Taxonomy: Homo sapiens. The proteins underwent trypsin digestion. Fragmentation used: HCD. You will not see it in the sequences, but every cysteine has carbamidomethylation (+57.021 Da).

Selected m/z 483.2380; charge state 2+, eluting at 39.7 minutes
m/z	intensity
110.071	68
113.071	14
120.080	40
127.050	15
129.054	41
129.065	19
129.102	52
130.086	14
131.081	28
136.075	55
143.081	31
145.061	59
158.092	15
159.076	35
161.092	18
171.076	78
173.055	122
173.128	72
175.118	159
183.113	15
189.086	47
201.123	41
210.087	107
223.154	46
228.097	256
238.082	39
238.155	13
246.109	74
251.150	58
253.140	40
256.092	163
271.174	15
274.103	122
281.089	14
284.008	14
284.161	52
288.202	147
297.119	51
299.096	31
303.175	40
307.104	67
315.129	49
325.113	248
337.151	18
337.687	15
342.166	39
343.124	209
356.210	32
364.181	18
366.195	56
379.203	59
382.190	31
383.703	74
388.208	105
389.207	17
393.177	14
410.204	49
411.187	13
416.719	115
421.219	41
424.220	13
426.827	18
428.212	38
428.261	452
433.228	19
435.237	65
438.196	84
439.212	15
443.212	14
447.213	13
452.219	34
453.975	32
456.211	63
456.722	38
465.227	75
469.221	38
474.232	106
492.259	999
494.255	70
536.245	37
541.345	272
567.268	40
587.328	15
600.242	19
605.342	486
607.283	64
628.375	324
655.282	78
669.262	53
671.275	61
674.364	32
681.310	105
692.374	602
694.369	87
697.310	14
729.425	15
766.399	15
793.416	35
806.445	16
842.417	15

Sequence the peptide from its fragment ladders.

The precursor is at m/z 483.2380, its charge is 2+, and its neutral mass is 964.461 Da.

y ions in order from the C-terminus, measured from water plus a proton (19.018):
y1 175.118: +156.100 = R
y2 288.202: +113.084 = L/I
y3 435.237: +147.035 = M(+15.99)
y4 492.259: +57.022 = G
y5 605.342: +113.083 = L/I
y6 692.374: +87.032 = S
y7 793.416: +101.042 = T
Mass difference, last y ion to MH+: 172.05 = a gap that could be D + G

b ions read from the N-terminal end; the starting point is a proton (1.007):
b2 173.055: +172.048 = a gap that could be D + G
b3 274.103: +101.048 = T

These singly charged ions give only part of the sequence: (172.048 Da)TSLGM(ox)LR. Mass does not tell L from I, so L stands for either.

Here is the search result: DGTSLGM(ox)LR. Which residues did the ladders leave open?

DG weighs 172.048, for the gap of 172.048.
Total: 964.465 Da calculated, 964.461 Da from the precursor.

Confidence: 0.99
Peak annotations:
mz,ion
492.259,y4
692.374,y6
605.342,y5
428.261,y4-CH4SO
628.375,y6-CH4SO
541.345,y5-CH4SO
343.124,b4-H2O
256.092,b3-H2O
175.118,y1
288.202,y2
274.103,b3
173.055,b2
416.719,y8-H2O(2+)
474.232,parent-H2O(2+)
388.208,y7-H2O(2+)
171.076,int(TS-H2O)
246.109,a3
173.128,int(SL-CO)
435.237,y3
456.211,b5-H2O
145.061,a2
189.086,int(TS)
201.123,int(SL)
303.175,y5(2+)
793.416,y7
159.076,int(GT)
674.364,y6-H2O
131.081,int(GT-CO)
161.092,int(TS-CO)
183.113,int(SL-H2O)
271.174,y2-NH3
337.687,y6-H2O(2+)
158.092,y1-NH3
729.425,y7-CH4SO